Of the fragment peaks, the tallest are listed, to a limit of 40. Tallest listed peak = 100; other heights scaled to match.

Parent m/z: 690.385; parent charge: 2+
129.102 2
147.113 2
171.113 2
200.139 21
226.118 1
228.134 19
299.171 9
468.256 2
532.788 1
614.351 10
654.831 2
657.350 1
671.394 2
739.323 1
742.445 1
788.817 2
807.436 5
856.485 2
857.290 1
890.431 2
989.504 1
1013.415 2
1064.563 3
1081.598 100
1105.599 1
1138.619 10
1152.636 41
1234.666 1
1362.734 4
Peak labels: 129.102 y1-H2O, 147.113 y1, 200.139 a2, 226.118 PQ internal, 228.134 b2, 299.171 b3, 468.256 PQNK internal, 532.788 y9-NH3++, 614.351 y5, 742.445 y6, 856.485 y7, 1064.563 y9-NH3, 1081.598 y9, 1105.599 b10, 1152.636 y10
Rank 1: [Carbamidomethyl]-GLAPQNKPELQK, 0.65

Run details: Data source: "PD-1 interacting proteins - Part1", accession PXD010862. This sample is of Mus musculus origin. The sample: material: CD4+ effector T cells; extract: Strep-Tactin affinity purification of PD-1 complexes. Protease: trypsin. Source instrument: Orbitrap Fusion Lumos. Multiply charged fragments may be listed at their singly charged m/z, since the data were charge-deconvoluted.